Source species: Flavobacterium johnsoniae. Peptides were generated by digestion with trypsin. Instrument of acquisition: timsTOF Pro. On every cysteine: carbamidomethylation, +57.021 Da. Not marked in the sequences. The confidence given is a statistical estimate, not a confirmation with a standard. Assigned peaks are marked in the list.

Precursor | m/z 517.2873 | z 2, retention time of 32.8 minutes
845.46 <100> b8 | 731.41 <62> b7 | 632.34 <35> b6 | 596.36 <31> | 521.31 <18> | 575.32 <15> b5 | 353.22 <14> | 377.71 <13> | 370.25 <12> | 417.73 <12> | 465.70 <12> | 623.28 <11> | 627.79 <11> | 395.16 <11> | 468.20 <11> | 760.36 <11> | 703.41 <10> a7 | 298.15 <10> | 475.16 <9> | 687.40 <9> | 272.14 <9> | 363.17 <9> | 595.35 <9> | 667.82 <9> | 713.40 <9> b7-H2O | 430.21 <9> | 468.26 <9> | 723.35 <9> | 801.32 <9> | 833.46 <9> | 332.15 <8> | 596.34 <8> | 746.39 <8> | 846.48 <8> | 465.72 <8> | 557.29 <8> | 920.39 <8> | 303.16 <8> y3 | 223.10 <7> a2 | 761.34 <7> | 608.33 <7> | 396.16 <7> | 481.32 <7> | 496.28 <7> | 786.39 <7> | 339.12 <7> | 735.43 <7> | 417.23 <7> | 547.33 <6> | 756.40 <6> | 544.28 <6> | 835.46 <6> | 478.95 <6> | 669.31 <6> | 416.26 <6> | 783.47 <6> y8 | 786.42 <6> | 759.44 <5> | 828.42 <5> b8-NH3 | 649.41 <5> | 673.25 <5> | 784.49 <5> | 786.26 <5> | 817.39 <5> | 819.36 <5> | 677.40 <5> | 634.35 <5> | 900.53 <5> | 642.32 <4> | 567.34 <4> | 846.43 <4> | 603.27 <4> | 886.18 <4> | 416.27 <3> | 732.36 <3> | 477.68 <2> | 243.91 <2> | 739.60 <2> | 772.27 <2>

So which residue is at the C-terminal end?
A, that is, alanine.

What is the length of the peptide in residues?
Its length is 10 residues.

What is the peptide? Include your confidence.
SYKPVGVNVA (prob. 0.98)

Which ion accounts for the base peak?
Ion b8 is the peak at m/z 845.46: the first 8 residues (SYKPVGVN), charge 1+.

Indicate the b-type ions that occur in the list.
b5, b6, b7 and b8.

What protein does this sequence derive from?
Iron complex outermembrane recepter protein (SAMN05444388_113106, A0A1M5UDH3), residues 594 to 603 (other genes whose proteins hold it: 1).

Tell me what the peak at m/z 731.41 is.
m/z 731.41 is assigned as b7, that is, the first 7 residues (SYKPVGV), charge 1+.